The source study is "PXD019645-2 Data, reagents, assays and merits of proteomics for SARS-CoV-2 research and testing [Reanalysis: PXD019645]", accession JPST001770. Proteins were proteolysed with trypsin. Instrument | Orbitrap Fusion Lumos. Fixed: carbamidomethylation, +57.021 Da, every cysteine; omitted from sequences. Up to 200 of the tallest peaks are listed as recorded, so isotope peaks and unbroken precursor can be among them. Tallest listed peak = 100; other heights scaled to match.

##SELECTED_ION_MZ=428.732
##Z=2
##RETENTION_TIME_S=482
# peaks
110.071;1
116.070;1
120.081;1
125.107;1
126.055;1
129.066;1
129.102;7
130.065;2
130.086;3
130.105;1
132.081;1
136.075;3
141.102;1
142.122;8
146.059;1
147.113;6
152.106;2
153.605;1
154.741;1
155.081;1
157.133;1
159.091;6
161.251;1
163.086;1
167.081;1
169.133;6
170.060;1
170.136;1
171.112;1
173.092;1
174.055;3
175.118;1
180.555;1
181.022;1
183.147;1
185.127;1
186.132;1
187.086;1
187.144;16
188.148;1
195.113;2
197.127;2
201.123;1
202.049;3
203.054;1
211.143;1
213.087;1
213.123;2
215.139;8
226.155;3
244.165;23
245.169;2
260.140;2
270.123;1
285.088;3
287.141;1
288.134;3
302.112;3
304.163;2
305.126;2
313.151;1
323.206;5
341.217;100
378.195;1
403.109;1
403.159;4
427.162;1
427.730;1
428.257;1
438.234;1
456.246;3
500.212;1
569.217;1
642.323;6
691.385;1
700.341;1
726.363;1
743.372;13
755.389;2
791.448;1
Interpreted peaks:
y1 +K: 147.113
y2 +P: 244.165
y3 +P: 341.217
y4 +D: 456.246
y5 +W: 642.323
y6 +T: 743.372
b2 +IT: 215.139
y1-H2O: 129.102
y1-NH3: 130.086
y2-H2O: 226.155
y3-H2O: 323.206
y4-H2O: 438.234
y5-NH3++: 313.151
b2-H2O: 197.127
a2: 187.144
internal PP: 195.113
internal DP: 213.087
internal TW-CO: 260.140
internal TW-H2O: 270.123
internal TW: 288.134
internal WD: 302.112
internal TWD: 403.159
internal TWDP: 500.212
immonium W: 159.091
y1-H2O iso1: 130.105
a2 iso1: 188.148
y2 iso1: 245.169
Proposed peptides:
1. ITWDPPK - 60%
2. LTWDPPK - 35%
These differ only by I and L, which have the same mass.